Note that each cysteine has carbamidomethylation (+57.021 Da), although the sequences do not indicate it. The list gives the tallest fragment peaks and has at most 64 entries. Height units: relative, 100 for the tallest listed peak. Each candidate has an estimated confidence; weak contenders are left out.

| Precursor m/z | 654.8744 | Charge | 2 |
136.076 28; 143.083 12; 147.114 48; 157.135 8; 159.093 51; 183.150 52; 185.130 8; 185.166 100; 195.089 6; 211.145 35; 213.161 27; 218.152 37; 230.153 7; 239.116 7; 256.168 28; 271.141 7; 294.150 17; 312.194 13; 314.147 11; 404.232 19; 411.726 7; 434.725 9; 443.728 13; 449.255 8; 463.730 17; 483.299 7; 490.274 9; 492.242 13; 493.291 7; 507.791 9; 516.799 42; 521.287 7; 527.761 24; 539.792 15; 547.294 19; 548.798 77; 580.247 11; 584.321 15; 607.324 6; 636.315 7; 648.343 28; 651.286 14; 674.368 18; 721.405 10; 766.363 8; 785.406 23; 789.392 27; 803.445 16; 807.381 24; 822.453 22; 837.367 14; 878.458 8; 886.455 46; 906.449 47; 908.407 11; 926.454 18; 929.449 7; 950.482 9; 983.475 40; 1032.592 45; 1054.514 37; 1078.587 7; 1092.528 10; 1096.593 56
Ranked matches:
1. IVPITHTGPVM(ox)K | very strong, 99%
Mods: oxidation on M11
Calculated mass: 1307.7271 Da
Error: +5.4 ppm
Explained intensity: 47%
Source protein: SHSP domain-containing protein (101736652, A0A8R1WFA8)
Residues: 187-198
Observed mass: 1307.734 Da
Stretches of unproven order: I1-V2, P3-I4, P9-V10
Peak labels: 147.114 (y1) | 185.166 (a2) | 213.161 (b2) | 230.153 (y2-CH4SO) | 294.150 (y2) | 312.194 (internal PIT) | 434.725 (y8-H2O^2) | 443.728 (y8^2) | 449.255 (internal PITH) | 483.299 (y5-CH4SO) | 490.274 (y4) | 516.799 (y10-CH4SO^2) | 539.792 (y10-H2O^2) | 547.294 (y5) | 548.798 (y10^2) | 607.324 (internal PITHTG) | 648.343 (y6) | 721.405 (y7-CH4SO) | 785.406 (y7) | 822.453 (y8-CH4SO) | 886.455 (y8) | 1032.592 (y10-CH4SO) | 1078.587 (y10-H2O) | 1096.593 (y10)
Likely co-fragmented peptide: AAIAGHDGNVWAK, 2+, precursor 655.34. Ions: 143.083 (b2) | 218.152 (y2) | 256.168 (b3) | 404.232 (y3) | 521.287 (b6) | 636.315 (b7) | 674.368 (y6) | 789.392 (y7) | 807.381 (b9) | 906.449 (b10) | 926.454 (y8) | 983.475 (y9) | 1054.514 (y10) | 1092.528 (b11)

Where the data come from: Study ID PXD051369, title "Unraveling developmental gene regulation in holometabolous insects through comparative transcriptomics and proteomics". The sample is from Bombyx mori. Sample conditions: material: whole animal; time: egg, freshly laid (white); stage: egg. The peptides result from digestion with trypsin. Which instrument and fragmentation? Orbitrap Exploris 480 and HCD.